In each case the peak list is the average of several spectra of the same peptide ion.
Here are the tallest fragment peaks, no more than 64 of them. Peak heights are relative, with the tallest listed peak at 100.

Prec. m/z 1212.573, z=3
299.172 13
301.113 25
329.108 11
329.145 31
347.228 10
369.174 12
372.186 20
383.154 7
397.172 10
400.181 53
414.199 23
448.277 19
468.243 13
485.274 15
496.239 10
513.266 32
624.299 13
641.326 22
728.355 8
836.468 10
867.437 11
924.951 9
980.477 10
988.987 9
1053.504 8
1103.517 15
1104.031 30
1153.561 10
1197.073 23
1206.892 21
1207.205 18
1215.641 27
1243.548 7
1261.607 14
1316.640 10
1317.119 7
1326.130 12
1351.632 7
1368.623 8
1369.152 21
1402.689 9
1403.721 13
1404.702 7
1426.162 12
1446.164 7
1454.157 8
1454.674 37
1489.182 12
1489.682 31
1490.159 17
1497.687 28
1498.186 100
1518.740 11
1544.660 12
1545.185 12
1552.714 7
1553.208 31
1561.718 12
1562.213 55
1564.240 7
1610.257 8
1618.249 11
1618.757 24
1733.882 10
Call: VDNALQSGNSQESVTEQDSK(ox)DSTYSLSSTLTLSK 0.99
Order not shown by the fragments: V1-N3, S10-Q11, S19-L26, S27-L30, L32-K34
Peak identities: {"int. NAL": 299.172, "int. DNA": 301.113, "b(3)": 329.145, "y(3)": 347.228, "a(4)": 372.186, "b(4)-NH3": 383.154, "b(4)": 400.181, "int. DNAL": 414.199, "y(4)": 448.277, "a(5)": 485.274, "b(5)-NH3": 496.239, "b(5)": 513.266, "b(6)-NH3": 624.299, "b(6)": 641.326, "b(7)": 728.355, "y(8)": 836.468, "y(16)^2": 867.437, "y(17)^2": 924.951, "y(18)-NH3^2": 980.477, "y(18)^2": 988.987, "y(19)^2": 1053.504, "y(20)^2": 1104.031, "y(21)^2": 1153.561, "y(22)^2": 1197.073, "precursor-NH3^3": 1206.892, "b(12)": 1243.548, "y(23)^2": 1261.607, "y(24)-H2O^2": 1316.640, "y(24)-NH3^2": 1317.119, "y(25)^2": 1369.152, "y(26)^2": 1426.162, "y(27)-NH3^2": 1446.164, "y(27)^2": 1454.674, "y(28)-H2O^2": 1489.182, "y(28)-NH3^2": 1489.682, "y(28)-NH3^2 13C": 1490.159, "y(28)^2": 1498.186, "y(29)-H2O^2": 1553.208, "y(29)^2": 1562.213, "y(30)-NH3^2": 1610.257, "y(30)^2": 1618.757, "y(16)": 1733.882}

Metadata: Note that fragmentation was by HCD.